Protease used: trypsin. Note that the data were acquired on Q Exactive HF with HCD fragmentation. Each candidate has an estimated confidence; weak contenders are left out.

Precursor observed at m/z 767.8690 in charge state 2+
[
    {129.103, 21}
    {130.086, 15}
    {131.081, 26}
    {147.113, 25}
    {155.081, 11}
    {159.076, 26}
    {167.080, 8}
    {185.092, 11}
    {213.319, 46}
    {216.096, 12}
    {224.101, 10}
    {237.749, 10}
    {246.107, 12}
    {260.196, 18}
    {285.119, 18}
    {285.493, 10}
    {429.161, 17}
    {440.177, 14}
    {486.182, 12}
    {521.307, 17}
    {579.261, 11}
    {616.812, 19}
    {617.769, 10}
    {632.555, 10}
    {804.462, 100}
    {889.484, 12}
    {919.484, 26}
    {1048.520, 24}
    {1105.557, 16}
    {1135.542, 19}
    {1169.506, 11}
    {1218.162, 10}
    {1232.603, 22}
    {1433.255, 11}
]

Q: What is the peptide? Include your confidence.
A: SASGPSEDPSVNFLK, probability 0.90

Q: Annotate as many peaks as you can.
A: y1 at 147.113, y2 at 260.196, y4 at 521.307, y7 at 804.462, y8 at 919.484, y9 at 1048.520, y10 at 1135.542, y11 at 1232.603, y11^2+ at 616.812, b2 at 159.076, b3 at 246.107, y1-18 at 129.103, y1-17 at 130.086, b4-18 at 285.119, a2 at 131.081, int(GP) at 155.081, int(PS-18) at 167.080, int(PS) at 185.092, int(ASG) at 216.096, int(PSED) at 429.161

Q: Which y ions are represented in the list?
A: y1, y2, y4, y7, y8, y9, y10 and y11.